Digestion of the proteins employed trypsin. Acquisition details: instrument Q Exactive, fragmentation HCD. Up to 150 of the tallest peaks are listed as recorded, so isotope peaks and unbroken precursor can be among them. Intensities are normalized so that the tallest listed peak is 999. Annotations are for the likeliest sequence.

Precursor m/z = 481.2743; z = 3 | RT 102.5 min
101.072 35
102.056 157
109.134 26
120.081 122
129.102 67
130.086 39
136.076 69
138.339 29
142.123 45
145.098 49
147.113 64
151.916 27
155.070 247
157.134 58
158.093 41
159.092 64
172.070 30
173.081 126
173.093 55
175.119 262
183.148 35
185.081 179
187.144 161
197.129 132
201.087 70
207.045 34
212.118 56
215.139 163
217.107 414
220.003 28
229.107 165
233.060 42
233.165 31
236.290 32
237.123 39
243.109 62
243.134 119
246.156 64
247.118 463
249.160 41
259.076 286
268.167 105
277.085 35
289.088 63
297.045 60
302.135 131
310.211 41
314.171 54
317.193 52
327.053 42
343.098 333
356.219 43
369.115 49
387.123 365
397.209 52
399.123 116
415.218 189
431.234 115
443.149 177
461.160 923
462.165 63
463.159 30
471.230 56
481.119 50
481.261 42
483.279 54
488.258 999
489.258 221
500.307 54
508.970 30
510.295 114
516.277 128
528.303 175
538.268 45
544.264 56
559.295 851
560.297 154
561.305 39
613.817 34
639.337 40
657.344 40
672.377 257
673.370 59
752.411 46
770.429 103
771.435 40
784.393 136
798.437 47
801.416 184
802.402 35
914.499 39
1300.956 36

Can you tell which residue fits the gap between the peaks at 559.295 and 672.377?
Here the gap is 113.082, a match for leucine or isoleucine (L/I) with its residue mass of 113.084.

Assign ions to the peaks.
175.119,y1
246.156,y2
317.193,y3
431.234,y4
488.258,y5
559.295,y6
672.377,y7
801.416,y8
914.499,y9
215.139,b2
415.218,b4
528.303,b5
770.429,b7
158.093,y1-NH3
471.230,y5-NH3
784.393,y8-NH3
197.129,b2-H2O
268.167,b3-H2O
397.209,b4-H2O
510.295,b5-H2O
752.411,b7-H2O
187.144,a2
500.307,a5
243.109,int AGN
302.135,int TAE
314.171,int AEI
356.219,int EIL
102.056,immonium E
489.258,y5 13C
560.297,y6 13C
561.305,y6 13C2
771.435,b7 13C

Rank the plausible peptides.
LTAEILELAGNAAR (high, 99%)

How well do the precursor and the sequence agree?
With a calculated m/z of 481.2718, the error comes to +5.1 ppm.

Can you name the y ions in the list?
y1, y2, y3, y4, y5, y6, y7, y8 and y9.

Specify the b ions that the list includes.
b2, b4, b5 and b7.